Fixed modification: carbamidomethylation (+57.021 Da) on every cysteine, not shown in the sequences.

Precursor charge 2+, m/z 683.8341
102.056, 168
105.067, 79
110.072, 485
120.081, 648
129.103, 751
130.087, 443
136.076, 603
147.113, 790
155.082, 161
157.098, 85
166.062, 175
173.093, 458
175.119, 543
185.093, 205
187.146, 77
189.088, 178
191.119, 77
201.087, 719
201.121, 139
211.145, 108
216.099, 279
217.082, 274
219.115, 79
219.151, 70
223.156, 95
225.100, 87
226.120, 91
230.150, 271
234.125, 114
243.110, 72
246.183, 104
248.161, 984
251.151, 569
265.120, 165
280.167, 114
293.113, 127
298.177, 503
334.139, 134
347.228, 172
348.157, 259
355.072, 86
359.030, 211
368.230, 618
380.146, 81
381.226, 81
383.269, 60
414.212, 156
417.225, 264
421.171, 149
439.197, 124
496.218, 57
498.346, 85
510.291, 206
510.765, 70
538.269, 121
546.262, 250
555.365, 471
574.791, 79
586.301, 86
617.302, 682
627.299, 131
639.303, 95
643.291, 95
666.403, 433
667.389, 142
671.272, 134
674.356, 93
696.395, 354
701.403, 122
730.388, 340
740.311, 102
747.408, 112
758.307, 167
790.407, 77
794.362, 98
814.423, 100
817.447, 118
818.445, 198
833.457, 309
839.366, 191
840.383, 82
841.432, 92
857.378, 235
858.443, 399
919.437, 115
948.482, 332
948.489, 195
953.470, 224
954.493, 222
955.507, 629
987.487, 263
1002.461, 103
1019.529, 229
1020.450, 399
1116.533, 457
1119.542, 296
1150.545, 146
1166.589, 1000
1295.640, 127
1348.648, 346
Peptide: AEFADHSVYVTK
Estimated confidence: 0.99
Modifications: none | Chemical formula: C62H91N15O20 | Cleavages seen: 11 of 11 | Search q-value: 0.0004 | Taxon: Sordaria macrospora | Order not shown by the fragments: none
Ion assignments: 147.11 y1, 248.16 y2, 347.23 y3, 510.29 y4, 696.40 y6, 833.46 y7, 417.23 y7++, 948.48 y8, 1019.53 y9, 1166.59 y10, 1295.64 y11, 201.09 b2, 348.16 b3, 671.27 b6, 758.31 b7, 857.38 b8, 1020.45 b9, 129.10 y1-H2O, 130.09 y1-NH3, 230.15 y2-H2O, 574.79 y10-H2O++, 639.30 y11-H2O++, 740.31 b7-H2O, 839.37 b8-H2O, 173.09 a2, 191.12 int(FA-CO), 219.12 int(FA), 225.10 int(HS), 334.14 int(FAD), 439.20 int(DHSV), 102.06 E immonium, 110.07 H immonium, 120.08 F immonium, 136.08 Y immonium

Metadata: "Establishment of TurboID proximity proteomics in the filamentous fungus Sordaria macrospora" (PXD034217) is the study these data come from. The material is from Sordaria macrospora. The sample: material: mycelium; medium: Sordaria Westergaard's medium with 50 nM biotin and 40 mg/L arginine; time: 4 days growth; treatment: biotin boost 10 µM, 30 min; extract: biotin affinity purification (Strep-Tactin). Digestion was done with trypsin. Source instrument: Q Exactive HF. Multiply charged fragments may be listed at their singly charged m/z, since the data were charge-deconvoluted.